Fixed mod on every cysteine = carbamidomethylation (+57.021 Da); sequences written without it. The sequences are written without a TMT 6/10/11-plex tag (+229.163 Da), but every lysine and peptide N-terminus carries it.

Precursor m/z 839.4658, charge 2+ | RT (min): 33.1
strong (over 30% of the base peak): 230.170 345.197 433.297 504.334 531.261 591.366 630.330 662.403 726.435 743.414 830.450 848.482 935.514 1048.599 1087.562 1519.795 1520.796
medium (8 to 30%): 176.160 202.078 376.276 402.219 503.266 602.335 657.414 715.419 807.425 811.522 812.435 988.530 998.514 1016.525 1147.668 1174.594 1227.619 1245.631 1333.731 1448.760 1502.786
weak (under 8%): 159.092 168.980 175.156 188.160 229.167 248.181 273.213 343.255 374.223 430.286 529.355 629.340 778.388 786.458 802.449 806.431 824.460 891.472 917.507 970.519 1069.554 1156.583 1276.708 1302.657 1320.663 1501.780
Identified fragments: {"376.276": "y1 +K", "433.297": "y2 +G", "504.334": "y3 +A", "591.366": "y4 +S", "662.403": "y5 +A", "848.482": "y6 +W", "935.514": "y7 +S", "1048.599": "y8 +I", "1147.668": "y9 +V", "1276.708": "y10 +E", "1333.731": "y11 +G", "345.197": "b1 +N(+0.98)", "402.219": "b2 +G", "531.261": "b3 +E", "630.330": "b4 +V", "743.414": "b5 +I", "830.450": "b6 +S", "1016.525": "b7 +W", "1087.562": "b8 +A", "1174.594": "b9 +S", "1245.631": "b10 +A", "1302.657": "b11 +G", "917.507": "y7-H2O", "812.435": "b6-H2O", "998.514": "b7-H2O", "1069.554": "b8-H2O", "1156.583": "b9-H2O", "1227.619": "b10-H2O", "374.223": "a2", "503.266": "a3", "602.335": "a4", "715.419": "a5", "802.449": "a6", "988.530": "a7", "159.092": "imm(W)", "230.170": "intact tag"}
Proposed peptide: N(+0.98)GEVISWASAGK 0.99
Modifications: deamidation on N1 | Elemental formula: C69[13C]8H122N16[15N]2O23 | Precursor error: +1.9 ppm | Share of listed intensity explained: 78% | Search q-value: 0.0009 | Precursor neutral mass: 1676.917 Da | Residues the ladder does not order: none

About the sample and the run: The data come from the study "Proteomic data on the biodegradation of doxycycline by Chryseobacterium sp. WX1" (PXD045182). The specimen is from Chryseobacterium sp. P567. Recorded for this sample: strain: WX1; material: cells; time: 24 h; medium: doxycycline degradation medium. Cleaved with trypsin. Instrument: Orbitrap Exploris 480 (fragmentation by HCD).